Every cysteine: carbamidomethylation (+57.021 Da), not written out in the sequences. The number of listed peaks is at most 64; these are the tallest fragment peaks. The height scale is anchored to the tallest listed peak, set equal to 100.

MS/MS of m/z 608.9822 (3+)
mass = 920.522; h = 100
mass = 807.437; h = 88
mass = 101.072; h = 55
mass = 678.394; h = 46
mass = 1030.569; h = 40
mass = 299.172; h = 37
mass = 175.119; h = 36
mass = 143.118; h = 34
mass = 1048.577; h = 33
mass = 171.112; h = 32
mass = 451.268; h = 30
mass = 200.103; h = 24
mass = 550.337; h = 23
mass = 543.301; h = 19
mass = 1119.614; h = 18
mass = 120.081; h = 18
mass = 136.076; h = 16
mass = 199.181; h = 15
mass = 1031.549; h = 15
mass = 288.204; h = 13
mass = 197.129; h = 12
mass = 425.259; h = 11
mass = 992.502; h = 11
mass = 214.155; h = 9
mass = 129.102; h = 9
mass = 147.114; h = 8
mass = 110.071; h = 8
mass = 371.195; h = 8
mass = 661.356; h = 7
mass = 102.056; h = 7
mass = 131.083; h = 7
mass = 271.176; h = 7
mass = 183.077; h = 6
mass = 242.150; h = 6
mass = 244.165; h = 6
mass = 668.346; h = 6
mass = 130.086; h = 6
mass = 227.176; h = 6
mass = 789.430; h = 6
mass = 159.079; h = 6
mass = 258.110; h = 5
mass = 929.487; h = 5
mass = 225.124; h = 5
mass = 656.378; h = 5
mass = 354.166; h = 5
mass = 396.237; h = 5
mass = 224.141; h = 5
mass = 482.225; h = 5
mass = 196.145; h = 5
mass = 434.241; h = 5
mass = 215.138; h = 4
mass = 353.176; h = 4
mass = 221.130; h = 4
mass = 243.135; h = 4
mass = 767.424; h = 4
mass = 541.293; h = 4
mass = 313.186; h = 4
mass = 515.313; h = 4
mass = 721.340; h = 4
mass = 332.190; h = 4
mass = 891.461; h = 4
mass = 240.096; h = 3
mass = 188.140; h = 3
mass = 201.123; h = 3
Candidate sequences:
1. RAPAFLSADEVQDHLR (confidence 90%)
Modified residues: none; Chemical formula: C79H125N25O25; Intensity explained: 21%; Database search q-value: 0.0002; Protein match: Ketimine reductase mu-crystallin (Crym, Q9QYU4); Protein positions: 3-18; Organism: Rattus norvegicus; Neutral mass: 1823.925 Da; Order not fixed by the main ion series: R1-A4, S7-D9, Q12-D13
Peak assignments: 101.07 is imm(Q), 102.06 is imm(E), 110.07 is imm(H), 120.08 is imm(F), 175.12 is y1+, 271.18 is y2-NH3+, 288.20 is y2+, 396.24 is b4+, 425.26 is y3+, 543.30 is b5+, 656.38 is b6+, 668.35 is y5+, 767.42 is y6+, 929.49 is b9+

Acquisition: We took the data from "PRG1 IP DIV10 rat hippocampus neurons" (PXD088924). The origin of the sample is Rattus norvegicus. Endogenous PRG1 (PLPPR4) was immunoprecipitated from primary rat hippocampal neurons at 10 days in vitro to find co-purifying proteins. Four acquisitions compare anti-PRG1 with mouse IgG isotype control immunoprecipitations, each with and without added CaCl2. Conditions of this sample: material: primary hippocampal neurons, immunoprecipitate; time: 10 days in vitro. Protein digestion was performed with trypsin. The mass spectrometer used for acquisition was Q Exactive HF-X. The software merged each recognised isotope cluster into one peak at charge 1.